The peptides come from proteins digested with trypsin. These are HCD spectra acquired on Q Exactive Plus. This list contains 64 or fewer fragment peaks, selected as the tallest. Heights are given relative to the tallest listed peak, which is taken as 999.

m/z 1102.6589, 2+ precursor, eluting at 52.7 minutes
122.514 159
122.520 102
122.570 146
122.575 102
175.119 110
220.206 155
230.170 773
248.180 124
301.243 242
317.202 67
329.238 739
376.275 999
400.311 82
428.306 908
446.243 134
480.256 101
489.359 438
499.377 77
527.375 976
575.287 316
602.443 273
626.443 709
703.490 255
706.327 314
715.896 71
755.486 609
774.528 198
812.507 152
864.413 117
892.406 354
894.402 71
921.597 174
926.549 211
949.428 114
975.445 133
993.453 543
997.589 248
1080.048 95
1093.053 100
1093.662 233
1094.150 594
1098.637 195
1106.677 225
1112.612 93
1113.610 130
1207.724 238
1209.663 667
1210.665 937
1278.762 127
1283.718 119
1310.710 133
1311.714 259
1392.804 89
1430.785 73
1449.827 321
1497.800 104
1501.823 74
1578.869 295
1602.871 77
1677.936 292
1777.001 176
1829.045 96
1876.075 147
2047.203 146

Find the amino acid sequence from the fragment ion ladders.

The neutral mass is 2203.303 Da for the 2+ precursor at m/z 1102.6589.

Here is the y series, read from the C-terminus and starting from water plus a proton (19.018):
y1 376.275: +357.257 = K(+229.16)
y2 489.359: +113.084 = L/I
y3 602.443: +113.084 = L/I
y4 703.490: +101.047 = T
y5 774.528: +71.038 = A
y6 921.597: +147.069 = F
y8 1106.677: +185.080 = tentatively A + N, or G + Q, order unknown
y9 1207.724: +101.047 = T
y10 1278.762: +71.038 = A
y11 1392.804: +114.042 = N
y12 1449.827: +57.023 = G
y13 1578.869: +129.042 = E
y14 1677.936: +99.067 = V
y15 1777.001: +99.065 = V
y16 1876.075: +99.074 = V
Last y ion to whole peptide (MH+): 328.24 = V with the terminal +229.16

b series (read from the N-terminus; start 1.007, a proton):
b1 329.238: +328.231 = V with the terminal +229.16
b2 428.306: +99.068 = V
b3 527.375: +99.069 = V
b4 626.443: +99.068 = V
b5 755.486: +129.043 = E
b6 812.507: +57.021 = G
b7 926.549: +114.042 = N
b8 997.589: +71.040 = A
b9 1098.637: +101.048 = T
b11 1283.718: +185.081 = tentatively A + N, or G + Q, order unknown
b12 1430.785: +147.067 = F
b13 1501.823: +71.038 = A
b14 1602.871: +101.048 = T
b16 1829.045: +226.174 = possibly L/I + L/I
Whole peptide (MH+, less water) minus the last b ion: 357.25 = K(+229.16)

Together the steps give (+229.16)-VVVVEGNAT[185.081]FATLLK(+229.16), with each open stretch written as its mass. L stands for leucine or isoleucine, which have the same mass.

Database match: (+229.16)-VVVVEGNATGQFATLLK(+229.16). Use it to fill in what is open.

185.081 Da is GQ, whose residues add up to 185.080.
Whole peptide: calculated 2203.298 Da, measured 2203.303.

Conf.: 99%
Interpreted peaks: {"376.275": "y1", "527.375": "b3", "428.306": "b2", "230.170": "cleaved tag", "329.238": "b1", "626.443": "b4", "755.486": "b5", "1094.150": "precursor-NH3++", "489.359": "y2", "1449.827": "y12", "1578.869": "y13", "1677.936": "y14", "602.443": "y3", "703.490": "y4", "997.589": "b8", "301.243": "a1", "1207.724": "y9", "1106.677": "y8", "926.549": "b7", "774.528": "y5", "1098.637": "b9", "1777.001": "y15", "921.597": "y6", "812.507": "b6", "1876.075": "y16", "1278.762": "y10", "1283.718": "b11", "1829.045": "b16", "1392.804": "y11", "400.311": "a2", "1602.871": "b14", "499.377": "a3", "1501.823": "b13", "1430.785": "b12"}
Likely co-fragmented peptide: (+229.16)-SEEMWTPPPPVLEFSAR (2+), giving y1 175.119, b2 446.243, y4 480.256, b3 575.287, b4 706.327, b5 892.406, b6 993.453, y10 1112.612, y11 1209.663, y12 1310.710